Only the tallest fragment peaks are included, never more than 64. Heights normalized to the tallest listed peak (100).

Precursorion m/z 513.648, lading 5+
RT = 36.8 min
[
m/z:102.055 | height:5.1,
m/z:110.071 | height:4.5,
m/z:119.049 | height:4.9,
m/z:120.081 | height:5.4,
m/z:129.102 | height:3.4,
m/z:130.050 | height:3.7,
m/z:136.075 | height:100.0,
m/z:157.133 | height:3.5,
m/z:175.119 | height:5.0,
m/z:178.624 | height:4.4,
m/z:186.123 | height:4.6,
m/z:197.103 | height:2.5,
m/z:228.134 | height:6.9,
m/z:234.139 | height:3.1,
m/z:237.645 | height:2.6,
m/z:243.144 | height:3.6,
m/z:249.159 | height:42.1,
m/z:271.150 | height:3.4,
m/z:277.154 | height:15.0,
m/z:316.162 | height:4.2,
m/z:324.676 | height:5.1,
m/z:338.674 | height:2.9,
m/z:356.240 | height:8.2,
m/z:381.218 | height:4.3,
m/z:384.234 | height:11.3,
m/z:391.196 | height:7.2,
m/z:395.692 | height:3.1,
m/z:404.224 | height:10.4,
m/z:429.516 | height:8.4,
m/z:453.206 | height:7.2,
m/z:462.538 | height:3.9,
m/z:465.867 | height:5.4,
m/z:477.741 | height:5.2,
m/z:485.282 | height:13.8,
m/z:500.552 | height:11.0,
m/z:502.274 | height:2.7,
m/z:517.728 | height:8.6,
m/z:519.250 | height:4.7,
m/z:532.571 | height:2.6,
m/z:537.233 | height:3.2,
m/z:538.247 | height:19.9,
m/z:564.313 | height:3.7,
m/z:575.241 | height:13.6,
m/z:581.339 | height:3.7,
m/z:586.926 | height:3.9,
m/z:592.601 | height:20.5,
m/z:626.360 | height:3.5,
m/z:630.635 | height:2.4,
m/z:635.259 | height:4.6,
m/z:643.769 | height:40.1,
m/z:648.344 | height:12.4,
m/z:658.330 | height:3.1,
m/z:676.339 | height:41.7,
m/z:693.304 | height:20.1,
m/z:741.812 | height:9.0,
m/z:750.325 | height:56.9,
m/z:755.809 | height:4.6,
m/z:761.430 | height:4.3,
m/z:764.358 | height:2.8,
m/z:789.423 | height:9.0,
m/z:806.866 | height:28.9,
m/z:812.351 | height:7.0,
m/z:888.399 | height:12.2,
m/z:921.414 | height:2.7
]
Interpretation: GRGLEYLYLNVHDEDRDDQTR - 99%
Modifications: none | Chemical formula: C108H166N34O39 | Monoisotopic mass: 2563.2051 Da | Share of listed intensity explained: 83% | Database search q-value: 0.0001 | Taxon: Homo sapiens | Stretches of unproven order: G1-G3, E5-Y6, R16-D17, Q19-T20
Assignments: 102.055 imm. E, 110.071 imm. H, 136.075 imm. Y, 175.119 y1, 197.103 b2-NH3, 228.134 internal-LN, 249.159 internal-YL-CO, 271.150 b3, 277.154 internal-YL, 338.674 b6^2, 356.240 a4, 384.234 b4, 391.196 internal-YLN, 395.692 y6^2, 404.224 y3, 429.516 y10^3, 453.206 y7^2, 462.538 y11^3, 500.552 y12^3, 517.728 y8^2, 519.250 y4, 538.247 y13^3, 575.241 y9^2, 592.601 y14^3, 635.259 y10-NH3^2, 643.769 y10^2, 648.344 a6, 658.330 b6-H2O, 676.339 b6, 693.304 y11^2, 741.812 y12-NH3^2, 750.325 y12^2, 761.430 a7, 789.423 b7, 806.866 y13^2, 888.399 y14^2

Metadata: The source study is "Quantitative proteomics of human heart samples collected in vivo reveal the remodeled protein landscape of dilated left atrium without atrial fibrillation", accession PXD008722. Sample from Homo sapiens. Conditions of this sample: material: right atrium biopsy; clinical group: mitral valve regurgitation; fraction: 12. Proteins were cut into peptides with trypsin. MS/MS on Q Exactive, fragmentation by HCD.